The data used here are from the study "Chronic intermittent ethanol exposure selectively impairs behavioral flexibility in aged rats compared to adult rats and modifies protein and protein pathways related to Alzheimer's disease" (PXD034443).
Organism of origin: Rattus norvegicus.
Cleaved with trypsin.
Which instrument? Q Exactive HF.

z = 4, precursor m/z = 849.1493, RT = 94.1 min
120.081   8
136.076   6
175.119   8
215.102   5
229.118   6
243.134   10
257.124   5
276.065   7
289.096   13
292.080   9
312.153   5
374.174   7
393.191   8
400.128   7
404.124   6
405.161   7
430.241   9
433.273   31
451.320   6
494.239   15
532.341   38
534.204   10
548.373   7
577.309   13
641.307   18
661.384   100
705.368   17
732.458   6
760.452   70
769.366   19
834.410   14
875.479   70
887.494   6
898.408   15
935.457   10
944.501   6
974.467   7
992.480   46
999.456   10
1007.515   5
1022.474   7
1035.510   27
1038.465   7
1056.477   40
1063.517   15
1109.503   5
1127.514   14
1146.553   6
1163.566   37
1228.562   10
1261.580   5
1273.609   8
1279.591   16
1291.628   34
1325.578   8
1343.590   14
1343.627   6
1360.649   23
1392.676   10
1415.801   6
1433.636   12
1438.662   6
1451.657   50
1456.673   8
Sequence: [+304.2071]-QVEVDC[+57.0215]QQC[+57.0215]MLEILDTAGTEQFTAM[+15.9949]R
How sure: 99%
PTMs: a TMTpro tag on the N-terminus, carbamidomethylation on C6, carbamidomethylation on C9 and oxidation on M25
Molecular formula: C134[13C]7H230N36[15N]2O50S4
Error: -0.0 ppm
Matched intensity: 91%
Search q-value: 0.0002
Precursor neutral mass: 3392.568 Da
Residues whose order the peaks leave open: M10-I13, A24-M25
Fragment ions: {"120.081": "imm(F)", "175.119": "y1", "215.102": "int VD", "229.118": "int VE", "243.134": "int LE", "257.124": "int QQ", "276.065": "int DC[+57.0215]", "289.096": "int C[+57.0215]Q", "292.080": "int C[+57.0215]M", "312.153": "y5-H2O++", "374.174": "int MLE", "393.191": "y3", "404.124": "int DC[+57.0215]Q", "405.161": "int C[+57.0215]ML", "430.241": "y4-CH4SO", "433.273": "b1", "494.239": "y4", "532.341": "b2", "534.204": "int C[+57.0215]MLE", "577.309": "y5-CH4SO", "641.307": "y5", "661.384": "b3", "705.368": "y6-CH4SO", "732.458": "a4", "760.452": "b4", "769.366": "y6", "834.410": "y7-CH4SO", "875.479": "b5", "898.408": "y7", "935.457": "y8-CH4SO", "992.480": "y9-CH4SO", "999.456": "y8", "1007.515": "a6", "1035.510": "b6", "1038.465": "y9-H2O", "1056.477": "y9", "1063.517": "y10-CH4SO", "1109.503": "y10-H2O", "1127.514": "y10", "1163.566": "b7", "1228.562": "y11", "1273.609": "b8-H2O", "1279.591": "y12-CH4SO", "1291.628": "b8", "1325.578": "y12-H2O", "1343.590": "y12", "1392.676": "y13-CH4SO", "1433.636": "b9-H2O", "1438.662": "y13-H2O", "1451.657": "b9", "1456.673": "y13"}